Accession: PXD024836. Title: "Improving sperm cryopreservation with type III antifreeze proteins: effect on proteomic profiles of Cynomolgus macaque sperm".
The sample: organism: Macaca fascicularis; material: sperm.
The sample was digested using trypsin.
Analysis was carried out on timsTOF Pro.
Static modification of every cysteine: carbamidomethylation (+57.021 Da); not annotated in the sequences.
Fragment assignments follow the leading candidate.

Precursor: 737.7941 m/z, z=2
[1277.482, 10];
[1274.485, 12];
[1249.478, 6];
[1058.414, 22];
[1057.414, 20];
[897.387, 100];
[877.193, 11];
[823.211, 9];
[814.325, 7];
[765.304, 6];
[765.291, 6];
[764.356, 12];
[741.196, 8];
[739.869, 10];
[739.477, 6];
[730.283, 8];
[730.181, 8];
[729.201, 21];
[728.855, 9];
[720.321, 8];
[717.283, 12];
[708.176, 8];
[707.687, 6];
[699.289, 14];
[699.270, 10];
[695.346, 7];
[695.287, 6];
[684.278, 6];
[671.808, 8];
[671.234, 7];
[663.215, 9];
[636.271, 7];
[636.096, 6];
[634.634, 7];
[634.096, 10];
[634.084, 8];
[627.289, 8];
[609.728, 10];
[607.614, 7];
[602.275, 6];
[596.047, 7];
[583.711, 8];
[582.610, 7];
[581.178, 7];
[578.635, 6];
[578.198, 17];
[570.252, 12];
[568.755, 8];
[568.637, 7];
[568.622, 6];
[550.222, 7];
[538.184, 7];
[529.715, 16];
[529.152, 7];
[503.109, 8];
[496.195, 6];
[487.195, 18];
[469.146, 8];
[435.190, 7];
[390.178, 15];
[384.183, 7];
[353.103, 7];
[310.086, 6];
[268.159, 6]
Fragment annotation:
y3: 384.183
y5: 570.252
b5: 578.198
internal PTEGEL: 627.289
y6: 699.289
y8: 897.387
y9: 1057.414
y9 13C: 1058.414
y11: 1274.485
Proposed peptide: SLGCCPTEGELHD
Match probability: 99%
PTMs: only the fixed ones; Calculated monoisotopic mass: 1473.5864 Da; Precursor mass error: -8.7 ppm; Bond coverage: 6 of 12; Neutral mass: 1473.574 Da; Order not shown by the fragments: S1-L2, G3-C4, P6-T7, G9-E10, L11-D13